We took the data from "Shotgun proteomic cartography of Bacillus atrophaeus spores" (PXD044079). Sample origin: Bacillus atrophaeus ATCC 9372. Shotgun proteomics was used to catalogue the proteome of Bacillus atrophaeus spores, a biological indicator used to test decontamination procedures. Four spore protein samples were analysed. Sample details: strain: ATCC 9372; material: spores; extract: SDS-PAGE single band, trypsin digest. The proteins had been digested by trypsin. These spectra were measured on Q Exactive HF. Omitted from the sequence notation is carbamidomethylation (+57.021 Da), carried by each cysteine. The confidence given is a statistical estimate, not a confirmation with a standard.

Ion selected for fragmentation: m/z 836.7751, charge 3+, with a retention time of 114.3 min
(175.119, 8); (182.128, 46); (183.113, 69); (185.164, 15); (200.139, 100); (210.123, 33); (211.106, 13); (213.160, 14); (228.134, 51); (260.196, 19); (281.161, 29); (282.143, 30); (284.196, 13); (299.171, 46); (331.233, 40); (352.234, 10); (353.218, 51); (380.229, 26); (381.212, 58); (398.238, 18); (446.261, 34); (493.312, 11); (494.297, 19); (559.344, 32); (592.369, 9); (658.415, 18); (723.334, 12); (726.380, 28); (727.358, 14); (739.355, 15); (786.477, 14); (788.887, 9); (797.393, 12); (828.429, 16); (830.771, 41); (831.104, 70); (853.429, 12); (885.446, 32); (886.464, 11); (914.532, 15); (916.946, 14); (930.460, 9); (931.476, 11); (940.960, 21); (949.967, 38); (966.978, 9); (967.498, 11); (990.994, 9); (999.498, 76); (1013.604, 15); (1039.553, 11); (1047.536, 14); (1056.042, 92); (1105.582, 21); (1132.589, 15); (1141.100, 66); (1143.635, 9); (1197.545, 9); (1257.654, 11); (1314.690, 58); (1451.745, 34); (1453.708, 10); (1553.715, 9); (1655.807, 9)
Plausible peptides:
- QVAVLVENGFHGDEVQQVLDALK	0.99
Chemical formula: C111H178N30O36
Theoretical neutral mass: 2507.3020 Da
Precursor error: +0.6 ppm
Matched intensity: 80%
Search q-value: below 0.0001
Protein match: Catalase (BATR1942_17545, A0ABM5M350)
Explained peaks: 185.164: VL-CO internal, 200.139: a2, 210.123: b2-H2O, 211.106: b2-NH3, 213.160: VL internal, 228.134: b2, 260.196: y2, 281.161: b3-H2O, 282.143: b3-NH3, 284.196: AVL internal, 299.171: b3, 331.233: y3, 380.229: b4-H2O, 381.212: b4-NH3, 398.238: b4, 446.261: y4, 493.312: b5-H2O, 494.297: b5-NH3, 559.344: y5, 658.415: y6, 726.380: y13 2+, 739.355: b14-H2O 2+, 786.477: y7, 788.887: b15-H2O 2+, 828.429: y15 2+, 830.771: precursor-H2O 3+, 831.104: precursor-NH3 3+, 885.446: y16 2+, 914.532: y8, 916.946: b17-H2O 2+, 940.960: y17-H2O 2+, 949.967: y17 2+, 966.978: b18-NH3 2+, 990.994: y18-NH3 2+, 999.498: y18 2+, 1013.604: y9, 1039.553: b10-H2O, 1047.536: y19-NH3 2+, 1056.042: y19 2+, 1105.582: y20 2+, 1132.589: y21-NH3 2+, 1141.100: y21 2+, 1257.654: y11, 1314.690: y12, 1451.745: y13